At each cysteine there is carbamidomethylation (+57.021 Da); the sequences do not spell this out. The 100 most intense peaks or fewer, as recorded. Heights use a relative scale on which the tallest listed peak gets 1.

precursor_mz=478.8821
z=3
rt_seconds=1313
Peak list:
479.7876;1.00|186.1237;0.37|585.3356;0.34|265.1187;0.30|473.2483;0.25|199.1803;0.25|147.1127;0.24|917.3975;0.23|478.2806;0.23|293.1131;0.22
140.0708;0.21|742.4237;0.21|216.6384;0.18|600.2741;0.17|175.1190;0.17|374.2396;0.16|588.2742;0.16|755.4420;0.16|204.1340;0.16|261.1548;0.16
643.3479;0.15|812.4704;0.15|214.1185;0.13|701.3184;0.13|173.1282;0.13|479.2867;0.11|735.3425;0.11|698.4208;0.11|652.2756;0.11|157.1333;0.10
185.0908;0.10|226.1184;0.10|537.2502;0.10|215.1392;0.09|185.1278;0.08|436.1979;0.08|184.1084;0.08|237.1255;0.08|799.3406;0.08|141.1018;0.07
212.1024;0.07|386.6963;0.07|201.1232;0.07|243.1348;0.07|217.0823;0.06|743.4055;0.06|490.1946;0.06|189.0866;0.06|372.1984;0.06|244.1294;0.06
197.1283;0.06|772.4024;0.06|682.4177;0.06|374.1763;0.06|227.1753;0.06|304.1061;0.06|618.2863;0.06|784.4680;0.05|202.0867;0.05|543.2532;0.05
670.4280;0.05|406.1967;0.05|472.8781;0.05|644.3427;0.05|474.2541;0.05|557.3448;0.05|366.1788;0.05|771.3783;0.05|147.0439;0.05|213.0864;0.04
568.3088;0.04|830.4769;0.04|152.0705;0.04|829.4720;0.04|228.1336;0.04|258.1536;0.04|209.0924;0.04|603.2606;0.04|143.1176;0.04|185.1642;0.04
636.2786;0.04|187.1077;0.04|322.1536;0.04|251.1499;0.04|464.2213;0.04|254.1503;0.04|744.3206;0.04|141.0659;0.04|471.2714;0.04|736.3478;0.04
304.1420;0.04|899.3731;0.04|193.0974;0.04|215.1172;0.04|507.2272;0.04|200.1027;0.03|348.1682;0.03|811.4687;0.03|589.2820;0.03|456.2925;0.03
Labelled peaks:
y1+ +R: 175.12
y2+ +M[Oxidation]: 322.15
y3+ +N: 436.20
y4+ +T: 537.25
y5+ +D: 652.28
y6+ +F: 799.34
y7++ +K: 464.22
y9++ +YD: 603.26
y2-CH4SO+: 258.15
y2-H2O+: 304.14
y3-CH4SO+: 372.20
y4-CH4SO+: 473.25
y5-CH4SO+: 588.27
y6-CH4SO+: 735.34
b2-H2O+: 212.10
b2-NH3+: 213.09
b4-H2O+: 490.19
b5-H2O+: 618.29
precursor-H2O+++: 472.88
y4-CH4SO+ iso1: 474.25
y5-CH4SO+ iso1: 589.28
y6-CH4SO+ iso1: 736.35
First choice: QTYDKFDTNM[Oxidation]R - 0.90
Precursor neutral mass: 1433.624 Da
Residues whose order the peaks leave open: Q1-T2, Y3-D4
Probable co-eluting peptide: RVSLELGGK (2+), giving y1+ 147.11, y2+ 204.13, y3+ 261.15, y4+ 374.24, b4+ 456.29, b5+ 585.34, b6+ 698.42, b7+ 755.44

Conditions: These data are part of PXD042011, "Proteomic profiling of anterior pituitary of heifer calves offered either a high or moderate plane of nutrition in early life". The sample is from Bos taurus. Recorded for this sample: material: anterior pituitary; time: 21 weeks of age. The digesting enzyme was trypsin. Fragmentation was carried out by HCD, with Q Exactive HF as the instrument.